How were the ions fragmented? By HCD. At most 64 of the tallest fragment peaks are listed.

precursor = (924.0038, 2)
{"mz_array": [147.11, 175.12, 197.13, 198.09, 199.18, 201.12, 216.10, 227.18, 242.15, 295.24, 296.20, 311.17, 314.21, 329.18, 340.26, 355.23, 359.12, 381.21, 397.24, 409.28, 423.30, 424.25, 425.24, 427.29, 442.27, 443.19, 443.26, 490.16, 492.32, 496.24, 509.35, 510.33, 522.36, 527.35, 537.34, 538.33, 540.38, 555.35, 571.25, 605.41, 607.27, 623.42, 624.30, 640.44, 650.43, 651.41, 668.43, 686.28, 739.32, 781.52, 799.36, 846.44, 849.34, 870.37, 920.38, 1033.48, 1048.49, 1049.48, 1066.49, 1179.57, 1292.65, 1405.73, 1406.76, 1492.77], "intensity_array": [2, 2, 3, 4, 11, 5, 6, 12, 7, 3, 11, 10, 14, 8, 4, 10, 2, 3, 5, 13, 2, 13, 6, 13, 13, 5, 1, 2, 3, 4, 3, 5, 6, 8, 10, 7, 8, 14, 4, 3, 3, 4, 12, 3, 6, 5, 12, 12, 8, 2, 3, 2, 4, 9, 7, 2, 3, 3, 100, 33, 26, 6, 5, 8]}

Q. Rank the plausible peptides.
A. ILQSLLLPVMDQDYAK
Assignment confidence: confident, 99%

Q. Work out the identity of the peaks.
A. y1 at 147.11; int. PV at 197.13; int. QS-H2O at 198.09; a2 at 199.18; y2-NH3 at 201.12; int. QS at 216.10; b2 at 227.18; int. LQ at 242.15; int. SLL-H2O at 296.20; int. LQS-H2O at 311.17; int. SLL at 314.21; int. LQS at 329.18; int. LLL at 340.26; b3 at 355.23; int. DQD at 359.12; y3 at 381.21; int. LLPV at 423.30; b4-H2O at 424.25; b4-NH3 at 425.24; int. SLLL at 427.29; b4 at 442.27; int. PVMD at 443.19; int. MDQD at 490.16; y4 at 496.24; a5 at 527.35; b5-H2O at 537.34; b5-NH3 at 538.33; b5 at 555.35; int. PVMDQ at 571.25; y5-NH3 at 607.27; y5 at 624.30; a6 at 640.44; b6-H2O at 650.43; b6-NH3 at 651.41; b6 at 668.43; int. PVMDQD at 686.28; y6 at 739.32; b7 at 781.52; y7 at 870.37; y9 at 1066.49; y10 at 1179.57; y11 at 1292.65; y12 at 1405.73; y13 at 1492.77

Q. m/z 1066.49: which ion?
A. The ion at m/z 1066.49 is y9, corresponding to the last 9 residues (PVMDQDYAK), charge 1+.

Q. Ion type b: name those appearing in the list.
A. b2, b3, b4, b5, b6 and b7.

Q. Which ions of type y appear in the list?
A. y1, y3, y4, y5, y6, y7, y9, y10, y11, y12 and y13.

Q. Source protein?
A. ER membrane protein complex subunit 1 (EMC1, Q8N766), residues 623 to 638.